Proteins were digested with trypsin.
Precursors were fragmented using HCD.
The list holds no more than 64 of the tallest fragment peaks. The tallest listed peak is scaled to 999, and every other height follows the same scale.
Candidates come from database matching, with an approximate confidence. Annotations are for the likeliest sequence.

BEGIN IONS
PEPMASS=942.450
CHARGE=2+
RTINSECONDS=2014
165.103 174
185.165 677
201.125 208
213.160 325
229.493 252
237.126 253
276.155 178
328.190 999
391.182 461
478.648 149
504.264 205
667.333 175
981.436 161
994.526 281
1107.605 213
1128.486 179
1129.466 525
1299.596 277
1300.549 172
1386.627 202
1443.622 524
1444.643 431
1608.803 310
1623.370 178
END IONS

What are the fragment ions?
185.17 (a2), 213.16 (b2), 276.16 (y2), 328.19 (b3), 391.18 (y3), 504.26 (y4), 667.33 (y5), 1129.47 (y10), 1299.60 (y12), 1386.63 (y13), 1443.62 (y14)

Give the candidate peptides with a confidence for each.
VLDIGSGLGGGC[Carbamidomethyl]MYIN[Deamidated]EK
Assignment confidence: confident

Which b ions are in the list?
b2 and b3.

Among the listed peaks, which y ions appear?
y2, y3, y4, y5, y10, y12, y13 and y14.

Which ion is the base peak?
Identity of m/z 328.190: b3 - the first 3 residues (VLD), charge 1+.

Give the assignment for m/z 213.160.
The peak at m/z 213.160 belongs to b2, i.e. the first 2 residues (VL), charge 1+.